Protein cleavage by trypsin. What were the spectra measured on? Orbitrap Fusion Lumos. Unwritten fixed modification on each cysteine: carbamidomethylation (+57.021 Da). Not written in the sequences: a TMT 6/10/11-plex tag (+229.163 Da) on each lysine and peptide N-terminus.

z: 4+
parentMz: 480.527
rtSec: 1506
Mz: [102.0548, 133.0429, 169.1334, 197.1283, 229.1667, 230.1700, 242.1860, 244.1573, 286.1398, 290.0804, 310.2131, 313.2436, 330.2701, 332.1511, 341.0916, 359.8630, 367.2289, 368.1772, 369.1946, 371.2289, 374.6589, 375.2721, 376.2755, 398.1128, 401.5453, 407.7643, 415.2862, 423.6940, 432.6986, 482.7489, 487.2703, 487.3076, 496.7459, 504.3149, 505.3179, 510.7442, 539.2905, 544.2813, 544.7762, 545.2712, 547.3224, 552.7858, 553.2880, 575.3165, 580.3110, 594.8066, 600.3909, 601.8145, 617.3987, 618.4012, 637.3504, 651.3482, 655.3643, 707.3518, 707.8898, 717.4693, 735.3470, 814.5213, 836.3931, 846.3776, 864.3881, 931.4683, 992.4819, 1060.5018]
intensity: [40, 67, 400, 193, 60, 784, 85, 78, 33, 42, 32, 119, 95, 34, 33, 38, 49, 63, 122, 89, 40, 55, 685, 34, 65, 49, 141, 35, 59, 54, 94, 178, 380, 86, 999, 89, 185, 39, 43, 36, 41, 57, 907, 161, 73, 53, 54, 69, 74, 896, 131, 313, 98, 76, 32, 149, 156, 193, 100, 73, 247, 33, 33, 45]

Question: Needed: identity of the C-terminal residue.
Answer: That is lysine (K).

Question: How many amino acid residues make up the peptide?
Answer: It contains 12 residues.

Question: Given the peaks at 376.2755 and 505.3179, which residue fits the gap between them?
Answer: Difference 129.0424, in line with glutamate (E) (residue mass 129.0426).

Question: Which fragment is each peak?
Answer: 376.28 [y1 +K], 505.32 [y2 +E], 618.40 [y3 +L], 717.47 [y4 +V], 814.52 [y5 +P], 407.76 [y5^2+], 992.48 [b6], 496.75 [b6^2+], 553.29 [b7^2+ +I], 601.81 [b8^2+ +P], 651.35 [b9^2+ +V], 707.89 [b10^2+ +L], 487.31 [y2-H2O], 244.16 [y2-H2O^2+], 600.39 [y3-H2O], 544.28 [b7-H2O^2+], 544.78 [b7-NH3^2+], 169.13 [int. PV-CO], 197.13 [int. PV], 310.21 [int. IPV], 102.05 [Imm-E], 133.04 [Imm-C(cam)], 230.17 [whole tag]

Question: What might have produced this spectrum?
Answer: EYPCGRIPVLEK
Assignment confidence: 99%
Also possible: n/a

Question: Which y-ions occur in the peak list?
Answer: y1, y2, y3, y4 and y5.

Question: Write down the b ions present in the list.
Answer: b6, b7, b8, b9 and b10.

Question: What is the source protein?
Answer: Coagulation factor VII (F7, A0ABI7Z6F5), residues 172 to 183.

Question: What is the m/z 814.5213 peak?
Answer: m/z 814.5213 corresponds to y5, i.e. the last 5 residues (PVLEK), charge 1+.